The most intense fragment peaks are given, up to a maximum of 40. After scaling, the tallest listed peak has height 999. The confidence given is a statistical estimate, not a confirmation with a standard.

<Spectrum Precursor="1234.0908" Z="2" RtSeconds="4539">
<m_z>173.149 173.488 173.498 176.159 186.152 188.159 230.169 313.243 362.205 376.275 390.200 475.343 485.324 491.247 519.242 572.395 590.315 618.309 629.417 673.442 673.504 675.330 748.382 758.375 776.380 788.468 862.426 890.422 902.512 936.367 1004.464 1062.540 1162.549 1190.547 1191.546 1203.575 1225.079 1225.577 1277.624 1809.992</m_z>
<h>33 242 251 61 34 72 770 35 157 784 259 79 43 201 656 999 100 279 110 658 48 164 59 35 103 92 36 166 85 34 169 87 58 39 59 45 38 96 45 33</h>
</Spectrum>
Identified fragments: y1 +K(tmt) = 376.275, y2 +V = 475.343, y3 +P = 572.395, y4 +T = 673.442, y5 +D = 788.468, y6 +N = 902.512, y7 +C(cam) = 1062.540, y9 +SQ = 1277.624, b1 +(tmt)-C(cam) = 390.200, b2 +E = 519.242, b3 +V = 618.309, b4 +G = 675.330, b5 +T = 776.380, b6 +N = 890.422, b7 +N = 1004.464, b8 +W = 1190.547, b5-18 = 758.375, a1 = 362.205, a2 = 491.247, a3 = 590.315, a5 = 748.382, a6 = 862.426, a8 = 1162.549, parent-18^2 = 1225.079, parent-17^2 = 1225.577, intact tag = 230.169
Best match: (tmt)-C(cam)EVGTNNWSQC(cam)NDTPVK(tmt) (99%)
Elemental formula: C97[13C]8H165N27[15N]2O35S2
Error: -0.1 ppm
Explained intensity: 85%
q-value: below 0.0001
Measured neutral mass: 2466.167 Da
Order taken from the database: S9-Q10

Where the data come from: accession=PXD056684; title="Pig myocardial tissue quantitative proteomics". The sample was obtained from Sus scrofa domesticus. The enzyme used for digestion was trypsin. Instrument: Orbitrap Fusion; fragmentation: HCD.